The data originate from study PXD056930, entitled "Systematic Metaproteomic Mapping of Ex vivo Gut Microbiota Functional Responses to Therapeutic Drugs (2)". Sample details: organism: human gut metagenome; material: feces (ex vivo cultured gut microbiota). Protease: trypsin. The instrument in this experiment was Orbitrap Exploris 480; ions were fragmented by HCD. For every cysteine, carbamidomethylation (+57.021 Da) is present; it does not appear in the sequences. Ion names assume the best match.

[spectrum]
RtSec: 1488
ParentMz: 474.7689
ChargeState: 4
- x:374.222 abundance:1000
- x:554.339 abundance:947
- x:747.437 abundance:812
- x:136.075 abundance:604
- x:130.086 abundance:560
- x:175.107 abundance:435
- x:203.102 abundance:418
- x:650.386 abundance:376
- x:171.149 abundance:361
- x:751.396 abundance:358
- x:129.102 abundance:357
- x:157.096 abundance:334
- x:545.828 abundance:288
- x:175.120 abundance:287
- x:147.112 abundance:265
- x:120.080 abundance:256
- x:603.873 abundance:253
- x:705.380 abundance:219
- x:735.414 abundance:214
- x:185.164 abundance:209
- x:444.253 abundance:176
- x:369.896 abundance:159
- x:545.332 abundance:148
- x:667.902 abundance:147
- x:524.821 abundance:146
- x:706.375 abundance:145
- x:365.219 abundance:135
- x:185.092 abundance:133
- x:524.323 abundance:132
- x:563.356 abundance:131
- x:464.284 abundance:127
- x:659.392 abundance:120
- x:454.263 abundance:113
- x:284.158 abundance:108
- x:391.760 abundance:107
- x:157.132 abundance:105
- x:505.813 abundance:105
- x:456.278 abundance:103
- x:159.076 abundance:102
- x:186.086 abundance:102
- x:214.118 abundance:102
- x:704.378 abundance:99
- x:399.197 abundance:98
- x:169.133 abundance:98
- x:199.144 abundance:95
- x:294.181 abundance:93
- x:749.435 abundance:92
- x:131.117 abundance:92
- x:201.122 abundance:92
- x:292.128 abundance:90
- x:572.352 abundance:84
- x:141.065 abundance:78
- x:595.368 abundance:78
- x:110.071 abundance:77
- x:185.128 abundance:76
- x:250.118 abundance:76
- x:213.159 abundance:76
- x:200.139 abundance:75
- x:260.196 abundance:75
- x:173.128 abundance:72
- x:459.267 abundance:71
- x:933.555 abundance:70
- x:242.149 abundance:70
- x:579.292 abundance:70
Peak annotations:
175.120 → y1 +R
391.760 → y6 2+
456.278 → y7 2+ +E
505.813 → y8 2+ +V
554.339 → y9 2+ +P
369.896 → y9 3+
603.873 → y10 2+ +V
667.902 → y11 2+ +Q
749.435 → y12 2+ +Y
157.096 → b2 +VG
214.118 → b3 +G
399.197 → b5 +AN
545.332 → y9-H2O 2+
545.828 → y9-NH3 2+
659.392 → y11-NH3 2+
129.102 → a2
186.086 → internal GGA
136.075 → imm. Y
Possible identities:
* VGGANYQVPVEVRPVRR 99%
Mods: none | Chemical formula: C83H138N28O23 | Calculated mass: 1895.0490 Da | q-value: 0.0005 | Neutral mass: 1895.046 Da | Stretches of unproven order: V1-G2, A4-N5, V12-R16